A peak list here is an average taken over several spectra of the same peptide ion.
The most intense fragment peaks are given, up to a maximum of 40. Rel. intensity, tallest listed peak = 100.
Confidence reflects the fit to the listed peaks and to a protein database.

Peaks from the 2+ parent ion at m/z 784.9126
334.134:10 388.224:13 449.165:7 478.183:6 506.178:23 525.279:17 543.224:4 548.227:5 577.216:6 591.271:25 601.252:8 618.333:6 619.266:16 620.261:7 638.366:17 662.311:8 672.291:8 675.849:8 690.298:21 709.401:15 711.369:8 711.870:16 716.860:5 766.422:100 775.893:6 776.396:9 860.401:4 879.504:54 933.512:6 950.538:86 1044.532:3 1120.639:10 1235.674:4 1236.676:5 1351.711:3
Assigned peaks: 334.134 -> b3, 388.224 -> y4, 449.165 -> b4, 478.183 -> a5, 506.178 -> b5, 525.279 -> y5, 591.271 -> a6, 601.252 -> b6-18, 618.333 -> y13(2+), 619.266 -> b6, 620.261 -> b6 13C, 638.366 -> y6, 662.311 -> a7, 672.291 -> b7-18, 675.849 -> y14(2+), 690.298 -> b7, 709.401 -> y7, 711.369 -> y15(2+), 766.422 -> y8, 775.893 -> precursor-18(2+), 776.396 -> precursor-17(2+), 860.401 -> b9, 879.504 -> y9, 933.512 -> y10-17, 950.538 -> y10, 1044.532 -> b11, 1120.639 -> y12, 1235.674 -> y13, 1236.676 -> y13 13C
Proposed sequence: FADDGIALGALHAAAR, probability 99%
Calculated monoisotopic mass: 1567.8107 Da
Explained intensity: 93%
Cleavages seen: 12 of 15

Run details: The material is from Zea mays. Precursors were fragmented using CID.